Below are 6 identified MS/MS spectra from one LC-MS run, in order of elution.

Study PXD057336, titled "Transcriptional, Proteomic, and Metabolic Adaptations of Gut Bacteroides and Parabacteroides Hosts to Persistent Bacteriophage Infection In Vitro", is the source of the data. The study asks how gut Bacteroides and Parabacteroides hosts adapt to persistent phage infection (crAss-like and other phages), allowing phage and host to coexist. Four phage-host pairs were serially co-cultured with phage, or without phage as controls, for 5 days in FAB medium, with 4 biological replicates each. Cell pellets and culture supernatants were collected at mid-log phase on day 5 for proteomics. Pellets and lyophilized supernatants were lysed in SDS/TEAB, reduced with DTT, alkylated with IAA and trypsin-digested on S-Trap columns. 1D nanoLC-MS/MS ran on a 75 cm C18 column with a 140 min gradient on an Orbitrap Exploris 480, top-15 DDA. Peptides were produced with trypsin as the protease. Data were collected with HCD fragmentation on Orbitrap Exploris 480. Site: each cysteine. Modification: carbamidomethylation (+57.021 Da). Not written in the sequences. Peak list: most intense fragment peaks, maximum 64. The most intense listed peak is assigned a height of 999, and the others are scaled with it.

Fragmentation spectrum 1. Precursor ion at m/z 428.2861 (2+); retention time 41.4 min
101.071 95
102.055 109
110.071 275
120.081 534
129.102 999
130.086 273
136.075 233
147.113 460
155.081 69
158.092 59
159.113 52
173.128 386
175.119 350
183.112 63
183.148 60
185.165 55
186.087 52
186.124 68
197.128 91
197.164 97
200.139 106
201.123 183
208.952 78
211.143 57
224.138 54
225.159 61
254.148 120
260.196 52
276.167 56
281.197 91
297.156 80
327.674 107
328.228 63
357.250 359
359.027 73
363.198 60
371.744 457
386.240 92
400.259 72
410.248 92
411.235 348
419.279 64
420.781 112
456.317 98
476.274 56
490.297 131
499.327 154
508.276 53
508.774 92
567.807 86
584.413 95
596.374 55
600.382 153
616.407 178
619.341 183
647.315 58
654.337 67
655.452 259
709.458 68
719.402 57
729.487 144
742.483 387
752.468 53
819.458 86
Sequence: LSAKVPLK
Chance of being right: 99%
Competing matches: none found
Mass error: -1.5 ppm | Backbone bonds with an ion: 7 of 7 | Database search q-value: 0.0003 | Stretches of unproven order: none
Assigned peaks:
129.102	y1-H2O+
130.086	y1-NH3+
147.113	y1+
173.128	a2+
183.112	b2-H2O+
201.123	b2+
254.148	b3-H2O+
260.196	y2+
328.228	y6++
357.250	y3+
371.744	y7++
386.240	int SAKV
400.259	b4+
419.279	prec-H2O++
456.317	y4+
499.327	b5+
584.413	y5+
596.374	b6+
655.452	y6+
709.458	b7+
742.483	y7+

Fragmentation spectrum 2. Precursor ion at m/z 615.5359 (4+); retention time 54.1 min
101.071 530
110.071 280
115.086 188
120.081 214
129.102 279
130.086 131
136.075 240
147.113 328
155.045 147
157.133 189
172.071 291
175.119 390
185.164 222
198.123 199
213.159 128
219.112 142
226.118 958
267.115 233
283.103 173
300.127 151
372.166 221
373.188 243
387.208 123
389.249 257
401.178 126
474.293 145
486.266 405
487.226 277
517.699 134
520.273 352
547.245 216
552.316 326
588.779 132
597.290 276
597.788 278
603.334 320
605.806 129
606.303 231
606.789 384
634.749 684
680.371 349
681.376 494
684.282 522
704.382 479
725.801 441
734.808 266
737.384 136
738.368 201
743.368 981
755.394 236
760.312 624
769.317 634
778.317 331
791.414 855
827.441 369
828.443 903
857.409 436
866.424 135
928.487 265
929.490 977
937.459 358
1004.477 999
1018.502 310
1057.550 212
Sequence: AYHQDNADSHEVTSLSTEDLVK
Chance of being right: 90%
Competing matches: none found
Mass error: -4.2 ppm | Backbone bonds with an ion: 10 of 21 | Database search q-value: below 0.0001 | Stretches of unproven order: A1-H3, Q4-E11, D19-V21
Assigned peaks:
101.071	immonium Q
110.071	immonium H
129.102	y1-H2O+
130.086	y1-NH3+
136.075	immonium Y
147.113	y1+
372.166	b3+
387.208	y7-H2O++
474.293	y4+
603.334	y5+
634.749	b11++
684.282	b12++
704.382	y6+
725.801	b13-H2O++
734.808	b13++
769.317	b14-H2O++
778.317	b14++
791.414	y7+
857.409	y16-NH3++
Likely interfering peptide: GNQTFQYTIR (2+), giving b2+ 172.071, y1+ 175.119, y3+ 389.249, b4+ 401.178, y4+ 552.316, y5+ 680.371, y6+ 827.441, y7+ 928.487

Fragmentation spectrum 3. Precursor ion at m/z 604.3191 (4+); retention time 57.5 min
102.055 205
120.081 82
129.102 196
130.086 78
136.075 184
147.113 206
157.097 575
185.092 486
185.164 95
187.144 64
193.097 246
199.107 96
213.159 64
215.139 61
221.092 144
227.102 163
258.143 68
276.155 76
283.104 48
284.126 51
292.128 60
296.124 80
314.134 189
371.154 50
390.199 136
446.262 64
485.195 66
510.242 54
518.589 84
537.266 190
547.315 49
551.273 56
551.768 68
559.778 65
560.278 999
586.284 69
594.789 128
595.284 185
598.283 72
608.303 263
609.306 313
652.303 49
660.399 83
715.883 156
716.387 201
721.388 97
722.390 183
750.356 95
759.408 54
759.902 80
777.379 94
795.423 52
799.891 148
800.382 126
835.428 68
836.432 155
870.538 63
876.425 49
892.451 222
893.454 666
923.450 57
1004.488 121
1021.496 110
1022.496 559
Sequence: LPEGM(+15.99)KENQKFPEPIITPTTK
Chance of being right: 90%
Competing matches: none found
Mass error: -3.7 ppm | Backbone bonds with an ion: 6 of 20 | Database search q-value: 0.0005 | From protein: Phosphoribosylaminoimidazole-succinocarboxamide synthase (purC, A0A139LFQ4) | Taxon: Bacteroides intestinalis | Stretches of unproven order: L1-K10, F11-E13, P14-I15, P18-T20
Assigned peaks:
102.055	immonium E
120.081	immonium F
129.102	y1-H2O+
130.086	y1-NH3+
147.113	y1+
446.262	y4+
547.315	y5+
586.284	b10++
660.399	y6+
870.538	y8+

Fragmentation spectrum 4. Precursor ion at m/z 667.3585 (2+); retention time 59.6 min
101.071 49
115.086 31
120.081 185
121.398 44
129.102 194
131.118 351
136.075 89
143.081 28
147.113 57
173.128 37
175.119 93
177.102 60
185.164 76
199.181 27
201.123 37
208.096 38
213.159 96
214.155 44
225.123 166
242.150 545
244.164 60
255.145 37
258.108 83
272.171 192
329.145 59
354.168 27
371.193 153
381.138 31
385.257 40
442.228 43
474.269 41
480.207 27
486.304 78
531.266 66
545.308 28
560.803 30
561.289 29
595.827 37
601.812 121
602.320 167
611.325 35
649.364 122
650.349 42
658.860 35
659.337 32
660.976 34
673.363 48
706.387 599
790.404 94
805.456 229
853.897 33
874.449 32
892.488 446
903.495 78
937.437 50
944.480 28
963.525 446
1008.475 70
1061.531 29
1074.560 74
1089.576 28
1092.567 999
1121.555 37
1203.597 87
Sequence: LQEASVGYTIPR
Chance of being right: 99%
Competing matches: none found
Mass error: -1.0 ppm | Backbone bonds with an ion: 10 of 11 | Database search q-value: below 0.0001 | Stretches of unproven order: L1-Q2
Assigned peaks:
101.071	immonium Q
136.075	immonium Y
175.119	y1+
214.155	a2+
225.123	b2-NH3+
242.150	b2+
255.145	y2-NH3+
258.108	int QE
272.171	y2+
329.145	int QEA
354.168	b3-NH3+
371.193	b3+
385.257	y3+
442.228	b4+
486.304	y4+
601.812	y11-H2O++
649.364	y5+
706.387	y6+
805.456	y7+
892.488	y8+
963.525	y9+
1074.560	y10-H2O+
1092.567	y10+
1203.597	y11-NH3+

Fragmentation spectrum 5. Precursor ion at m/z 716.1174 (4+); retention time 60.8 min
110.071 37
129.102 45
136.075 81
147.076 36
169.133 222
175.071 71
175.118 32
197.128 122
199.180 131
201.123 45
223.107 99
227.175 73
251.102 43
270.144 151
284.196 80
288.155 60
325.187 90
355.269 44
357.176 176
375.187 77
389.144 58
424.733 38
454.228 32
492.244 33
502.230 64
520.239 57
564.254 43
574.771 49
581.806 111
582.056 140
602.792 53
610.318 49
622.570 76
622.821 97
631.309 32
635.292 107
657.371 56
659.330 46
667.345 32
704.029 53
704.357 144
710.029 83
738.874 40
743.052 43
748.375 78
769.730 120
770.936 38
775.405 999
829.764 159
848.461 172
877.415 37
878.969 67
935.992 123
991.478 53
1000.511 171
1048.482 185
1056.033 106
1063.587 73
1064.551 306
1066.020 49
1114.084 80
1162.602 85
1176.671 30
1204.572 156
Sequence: SSISYPVQENSEVQHLSKPQVSVYR
Chance of being right: 99%
Competing matches: none found
Mass error: +1.7 ppm | Backbone bonds with an ion: 16 of 24 | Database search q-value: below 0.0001 | Stretches of unproven order: S11-E12, V13-Q14, S17-K18, Q20-Y24
Assigned peaks:
110.071	immonium H
136.075	immonium Y
147.076	a2+
169.133	int PV-CO
175.071	b2+
175.118	y1+
197.128	int PV
201.123	int SI
223.107	int SY-CO
251.102	int SY
270.144	b3-H2O+
288.155	b3+
325.187	int PVQ
357.176	b4-H2O+
375.187	b4+
424.733	y7++
454.228	int PVQE
520.239	b5-H2O+
657.371	y11++
667.345	y17+++
704.357	b19+++
710.029	y18+++
743.052	y19+++
770.936	y13++
775.405	y20+++
829.764	y21+++
848.461	y7+
878.969	y15++
935.992	y16++
991.478	b9+
1000.511	y17++
1063.587	y9+
1064.551	y18++
1114.084	y19++
1162.602	y20++
1176.671	y10+
Likely interfering peptide: IIGVGNEIASCAAR (2+), giving b2+ 227.175, b3+ 284.196, y5+ 564.254, y6+ 635.292, y7+ 748.375, y8+ 877.415, y10+ 1048.482, y12+ 1204.572

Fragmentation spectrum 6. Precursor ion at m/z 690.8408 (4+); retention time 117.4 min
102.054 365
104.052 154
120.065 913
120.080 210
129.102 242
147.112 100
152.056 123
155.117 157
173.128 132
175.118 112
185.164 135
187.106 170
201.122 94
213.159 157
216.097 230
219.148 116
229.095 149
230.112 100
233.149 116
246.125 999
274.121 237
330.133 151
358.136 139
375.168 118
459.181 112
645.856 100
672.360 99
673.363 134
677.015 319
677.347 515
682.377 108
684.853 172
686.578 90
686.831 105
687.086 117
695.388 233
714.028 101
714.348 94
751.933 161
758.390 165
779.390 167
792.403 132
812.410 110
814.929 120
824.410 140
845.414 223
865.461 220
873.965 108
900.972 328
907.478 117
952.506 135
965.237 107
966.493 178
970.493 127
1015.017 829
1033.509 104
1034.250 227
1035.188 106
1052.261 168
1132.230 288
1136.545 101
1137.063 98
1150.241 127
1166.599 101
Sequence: CITNNEPMATLFHVVDKENCVIR
Chance of being right: 90%
Competing matches: none found
Mass error: +5.3 ppm | Backbone bonds with an ion: 11 of 22 | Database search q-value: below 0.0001 | From protein: Aspartate carbamoyltransferase regulatory chain (pyrI, A0A139LID5) | Taxon: Bacteroides intestinalis | Stretches of unproven order: C1-I2, N4-E6, H13-V15, D16-I22
Assigned peaks:
102.054	immonium E
104.052	immonium M
120.080	immonium F
175.118	y1+
246.125	a2+
274.121	b2+
358.136	int NNE
375.168	b3+
459.181	int TNNE
677.015	y17+++
677.347	y17+++ isotope
684.853	y11++
686.578	prec-NH3++++
686.831	prec-NH3++++ isotope
687.086	prec-NH3++++ 2nd isotope
758.390	y12++
814.929	y13++
865.461	y14++
900.972	y15++
966.493	y16++
1015.017	y17++
1033.509	y8+